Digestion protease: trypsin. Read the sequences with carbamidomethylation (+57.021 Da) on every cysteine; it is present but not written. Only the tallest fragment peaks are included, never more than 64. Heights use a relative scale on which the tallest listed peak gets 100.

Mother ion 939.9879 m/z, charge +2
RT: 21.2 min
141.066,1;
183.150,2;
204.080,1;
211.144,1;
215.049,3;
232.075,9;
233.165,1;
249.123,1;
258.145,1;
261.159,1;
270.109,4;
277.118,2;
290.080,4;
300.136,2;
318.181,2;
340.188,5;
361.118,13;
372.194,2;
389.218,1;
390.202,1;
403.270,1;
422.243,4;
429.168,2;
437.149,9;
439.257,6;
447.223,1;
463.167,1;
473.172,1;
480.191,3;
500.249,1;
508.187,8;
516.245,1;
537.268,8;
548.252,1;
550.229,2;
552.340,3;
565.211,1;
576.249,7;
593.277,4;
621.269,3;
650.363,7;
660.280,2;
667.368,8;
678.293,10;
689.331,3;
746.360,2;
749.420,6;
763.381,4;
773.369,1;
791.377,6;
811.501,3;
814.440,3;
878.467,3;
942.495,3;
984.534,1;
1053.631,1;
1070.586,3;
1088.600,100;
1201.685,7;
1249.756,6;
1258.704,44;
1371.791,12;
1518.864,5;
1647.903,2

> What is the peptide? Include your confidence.
ACEFLGIPLEVLDFQK
How sure: confident, 99%

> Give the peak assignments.
422.243 y3, 537.268 y4, 749.420 y6, 878.467 y7, 1088.600 y9, 1201.685 y10, 1258.704 y11, 1371.791 y12, 1518.864 y13, 1647.903 y14, 232.075 b2, 361.118 b3, 508.187 b4, 621.269 b5, 678.293 b6, 791.377 b7, 258.145 y2-NH3, 1070.586 y9-H2O, 660.280 b6-H2O, 773.369 b7-H2O, 204.080 a2, 480.191 a4, 593.277 a5, 763.381 a7, 183.150 IP-CO internal, 211.144 IP internal, 233.165 FL-CO internal, 249.123 EF-CO internal, 261.159 FL internal, 277.118 EF internal, 290.080 CE internal, 318.181 FLG internal, 340.188 PLE internal, 372.194 EFL-H2O internal, 390.202 EFL internal, 437.149 CEF internal, 439.257 PLEV internal, 447.223 EFLG internal, 552.340 PLEVL internal, 667.368 PLEVLD internal

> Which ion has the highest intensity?
What appears at m/z 1088.600 is y9, namely the last 9 residues (PLEVLDFQK), charge 1+.

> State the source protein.
tRNA-specific 2-thiouridylase MnmA (mnmA, O25893, Helicobacter pylori), residues 51 to 66.

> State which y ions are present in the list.
y3, y4, y6, y7, y9, y10, y11, y12, y13 and y14.

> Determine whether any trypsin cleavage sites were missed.
Zero.